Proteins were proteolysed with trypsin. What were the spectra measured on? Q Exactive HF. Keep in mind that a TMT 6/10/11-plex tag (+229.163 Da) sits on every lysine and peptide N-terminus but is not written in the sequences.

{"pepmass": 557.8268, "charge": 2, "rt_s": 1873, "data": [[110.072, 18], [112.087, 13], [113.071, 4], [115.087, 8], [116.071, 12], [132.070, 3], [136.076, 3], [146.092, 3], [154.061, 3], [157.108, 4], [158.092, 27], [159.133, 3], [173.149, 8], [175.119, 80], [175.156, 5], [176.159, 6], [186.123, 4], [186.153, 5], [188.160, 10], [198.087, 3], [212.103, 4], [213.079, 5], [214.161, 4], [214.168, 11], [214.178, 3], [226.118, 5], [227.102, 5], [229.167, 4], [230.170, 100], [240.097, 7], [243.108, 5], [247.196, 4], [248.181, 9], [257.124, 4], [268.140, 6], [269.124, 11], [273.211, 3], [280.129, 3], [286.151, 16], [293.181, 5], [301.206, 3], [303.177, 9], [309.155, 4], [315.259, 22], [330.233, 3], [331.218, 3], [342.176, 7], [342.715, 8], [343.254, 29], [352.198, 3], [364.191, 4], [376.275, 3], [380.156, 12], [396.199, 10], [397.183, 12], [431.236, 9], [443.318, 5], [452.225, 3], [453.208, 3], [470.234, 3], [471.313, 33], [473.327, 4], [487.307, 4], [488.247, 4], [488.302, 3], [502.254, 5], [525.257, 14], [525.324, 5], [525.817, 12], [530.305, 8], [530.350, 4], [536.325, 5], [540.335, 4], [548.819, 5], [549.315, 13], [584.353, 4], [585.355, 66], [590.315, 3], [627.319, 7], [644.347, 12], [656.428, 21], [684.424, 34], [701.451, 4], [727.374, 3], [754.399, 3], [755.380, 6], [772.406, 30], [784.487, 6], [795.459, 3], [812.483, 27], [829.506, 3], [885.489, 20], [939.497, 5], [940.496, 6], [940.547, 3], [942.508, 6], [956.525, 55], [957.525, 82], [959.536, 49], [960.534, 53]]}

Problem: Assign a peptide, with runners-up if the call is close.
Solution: LQNVQQR (confidence 0.99)

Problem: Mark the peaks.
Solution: 112.087 imm. R-NH3, 157.108 y1-H2O, 158.092 y1-NH3, 175.119 y1, 230.170 intact tag, 286.151 y2-NH3, 303.177 y2, 315.259 a1, 342.176 internal QNV, 343.254 b1, 431.236 y3, 443.318 a2, 470.234 internal QNVQ, 471.313 b2, 530.305 y4, 549.315 precursor-NH3^2, 585.355 b3, 627.319 y5-NH3, 644.347 y5, 656.428 a4, 684.424 b4, 755.380 y6-NH3, 772.406 y6, 784.487 a5, 795.459 b5-NH3, 812.483 b5, 940.547 b6

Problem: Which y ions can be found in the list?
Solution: y1, y2, y3, y4, y5 and y6.

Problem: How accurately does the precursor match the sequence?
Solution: Compared with the calculated m/z (557.8301), the error amounts to -6.0 ppm.

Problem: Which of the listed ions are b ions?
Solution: b1, b2, b3, b4, b5 and b6.

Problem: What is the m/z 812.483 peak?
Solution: The annotation at m/z 812.483 is b5, which stands for the first 5 residues (LQNVQ), charge 1+.